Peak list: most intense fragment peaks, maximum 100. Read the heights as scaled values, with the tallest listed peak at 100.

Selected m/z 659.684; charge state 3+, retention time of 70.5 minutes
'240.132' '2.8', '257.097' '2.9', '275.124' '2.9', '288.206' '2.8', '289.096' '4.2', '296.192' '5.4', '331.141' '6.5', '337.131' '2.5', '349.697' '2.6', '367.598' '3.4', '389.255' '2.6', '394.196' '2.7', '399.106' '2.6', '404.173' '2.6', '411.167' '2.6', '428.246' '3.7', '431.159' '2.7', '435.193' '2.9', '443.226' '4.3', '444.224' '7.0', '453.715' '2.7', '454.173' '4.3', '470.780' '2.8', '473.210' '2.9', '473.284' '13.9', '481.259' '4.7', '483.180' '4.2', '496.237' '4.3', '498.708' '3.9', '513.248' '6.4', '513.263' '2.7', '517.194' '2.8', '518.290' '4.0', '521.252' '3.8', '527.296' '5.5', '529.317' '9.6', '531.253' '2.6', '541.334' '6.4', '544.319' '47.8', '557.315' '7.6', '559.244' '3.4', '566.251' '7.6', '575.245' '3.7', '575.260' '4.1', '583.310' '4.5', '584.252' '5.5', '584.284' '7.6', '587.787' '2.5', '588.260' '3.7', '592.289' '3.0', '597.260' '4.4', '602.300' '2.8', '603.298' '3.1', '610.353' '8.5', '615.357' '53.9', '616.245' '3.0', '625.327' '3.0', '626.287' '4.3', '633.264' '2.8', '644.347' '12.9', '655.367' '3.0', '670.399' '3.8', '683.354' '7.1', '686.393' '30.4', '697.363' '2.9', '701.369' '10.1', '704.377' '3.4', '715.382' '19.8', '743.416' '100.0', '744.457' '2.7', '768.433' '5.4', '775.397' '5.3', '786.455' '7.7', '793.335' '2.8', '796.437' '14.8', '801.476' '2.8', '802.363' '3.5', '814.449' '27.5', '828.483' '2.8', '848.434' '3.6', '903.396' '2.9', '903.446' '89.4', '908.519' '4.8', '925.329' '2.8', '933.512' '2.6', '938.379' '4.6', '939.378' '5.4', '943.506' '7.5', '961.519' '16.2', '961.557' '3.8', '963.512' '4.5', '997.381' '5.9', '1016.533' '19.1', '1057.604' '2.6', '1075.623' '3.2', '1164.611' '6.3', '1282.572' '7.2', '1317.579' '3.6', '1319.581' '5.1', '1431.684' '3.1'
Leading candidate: LC(+57.02)LGLSAVFLC(+57.02)GAAANAIR
Assignment confidence: 0.99
Next best: none close
Modified residues: carbamidomethylation on C2 and carbamidomethylation on C11
Molecular formula: C86H145N25O24S2
Monoisotopic mass: 1976.0336 Da
Bond coverage: 13 of 18
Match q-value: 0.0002
Precursor neutral mass: 1976.030 Da
Residues whose order the peaks leave open: L1-G4, N16-A17, I18-R19
Labelled peaks: 743.416 [y8], 903.446 [y9], 615.357 [y6], 544.319 [y5], 686.393 [y7], 814.449 [b8], 715.382 [b7], 1016.533 [y10], 961.519 [b9], 796.437 [b8-H2O], 473.284 [y4], 644.347 [b6], 529.317 [a5], 786.455 [a8], 557.315 [b5], 943.506 [b9-H2O], 444.224 [b4], 331.141 [int. C(+57.02)LG], 527.296 [y5-NH3], 289.096 [int. C(+57.02)GA], 697.363 [b7-H2O], 288.206 [y2]

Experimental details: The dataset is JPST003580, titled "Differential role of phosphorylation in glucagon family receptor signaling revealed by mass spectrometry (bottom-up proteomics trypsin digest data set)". Sample source (organism): Homo sapiens. Conditions of this sample: strain: FreeStyle 293-F; material: cells; treatment: biotinylated GCGR agonist; dose: 1 µM; time: 10 min. The proteins had been digested by trypsin.